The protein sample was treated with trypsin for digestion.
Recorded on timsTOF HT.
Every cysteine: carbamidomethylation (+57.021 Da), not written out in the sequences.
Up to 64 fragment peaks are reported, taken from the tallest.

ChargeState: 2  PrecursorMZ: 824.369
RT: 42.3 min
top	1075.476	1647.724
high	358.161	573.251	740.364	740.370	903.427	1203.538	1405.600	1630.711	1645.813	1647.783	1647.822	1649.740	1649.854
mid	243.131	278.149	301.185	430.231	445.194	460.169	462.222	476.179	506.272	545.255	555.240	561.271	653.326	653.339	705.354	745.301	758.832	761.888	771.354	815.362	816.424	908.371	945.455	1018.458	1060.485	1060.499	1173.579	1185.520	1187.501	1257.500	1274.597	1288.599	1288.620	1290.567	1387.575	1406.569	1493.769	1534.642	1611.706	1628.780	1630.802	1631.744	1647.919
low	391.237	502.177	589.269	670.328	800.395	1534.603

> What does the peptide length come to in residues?
Residues: 14.

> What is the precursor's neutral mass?
From (m/z − 1.00728) × 2 we get 1646.723 Da.

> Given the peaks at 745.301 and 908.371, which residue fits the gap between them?
The spacing comes out at 163.070. That corresponds to tyrosine (Y), residue mass 163.063.

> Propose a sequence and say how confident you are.
IEDSQGDYSFDLMK
Assignment confidence: 99%

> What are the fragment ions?
243.131 [b2]; 278.149 [y2]; 358.161 [b3]; 391.237 [y3]; 445.194 [b4]; 460.169 [int(EDSQ)]; 506.272 [y4]; 545.255 [a5]; 555.240 [b5-H2O]; 573.251 [b5]; 653.339 [y5]; 740.364 [y6]; 745.301 [b7]; 815.362 [precursor-H2O++]; 903.427 [y7]; 908.371 [b8]; 1018.458 [y8]; 1075.476 [y9]; 1185.520 [y10-H2O]; 1203.538 [y10]; 1257.500 [b11]; 1290.567 [y11]; 1387.575 [y12-H2O]; 1405.600 [y12]; 1534.642 [y13]; 1647.724 [precursor]